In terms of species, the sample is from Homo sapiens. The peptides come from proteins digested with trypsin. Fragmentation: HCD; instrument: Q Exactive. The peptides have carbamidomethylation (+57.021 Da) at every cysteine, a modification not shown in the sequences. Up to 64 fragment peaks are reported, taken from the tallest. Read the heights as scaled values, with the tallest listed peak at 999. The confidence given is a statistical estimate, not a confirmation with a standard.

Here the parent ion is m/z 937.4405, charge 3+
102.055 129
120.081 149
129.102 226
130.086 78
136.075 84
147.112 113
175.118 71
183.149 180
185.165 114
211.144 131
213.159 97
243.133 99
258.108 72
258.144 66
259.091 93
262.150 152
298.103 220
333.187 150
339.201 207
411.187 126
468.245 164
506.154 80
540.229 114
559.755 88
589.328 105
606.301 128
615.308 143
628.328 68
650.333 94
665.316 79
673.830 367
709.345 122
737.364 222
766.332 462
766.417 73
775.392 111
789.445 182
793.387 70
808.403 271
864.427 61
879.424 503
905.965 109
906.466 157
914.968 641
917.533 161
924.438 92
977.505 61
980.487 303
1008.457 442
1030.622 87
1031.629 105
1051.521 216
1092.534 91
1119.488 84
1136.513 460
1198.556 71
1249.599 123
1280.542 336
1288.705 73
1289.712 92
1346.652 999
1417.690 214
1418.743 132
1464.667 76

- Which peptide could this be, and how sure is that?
  LVATDGAFSMDGDIAPLQEICCLASR
Probability: 99%

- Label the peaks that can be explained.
  1346.65 y11; 766.33 y6; 1136.51 y9; 1008.46 y8; 673.83 y11^2; 1280.54 b13; 1417.69 y12; 339.20 int. PLQ; 183.15 int. PL-CO; 468.25 int. PLQE; 262.15 y2; 333.19 y3; 120.08 imm. F; 211.14 int. PL; 102.06 imm. E; 606.30 y5; 1249.60 y10; 709.35 y12^2; 185.17 a2; 775.39 b8; 243.13 int. EI; 213.16 b2; 559.76 y9-H2O^2; 1119.49 y9-NH3; 665.32 y11-NH3^2; 1464.67 b15; 258.11 int. QE; 175.12 y1; 628.33 b7

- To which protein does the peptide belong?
  2-amino-3-ketobutyrate coenzyme A ligase, mitochondrial (GCAT, O75600), residues 198 to 223.

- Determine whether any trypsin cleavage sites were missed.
  Count: 0.

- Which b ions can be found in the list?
  b2, b7, b8, b13 and b15.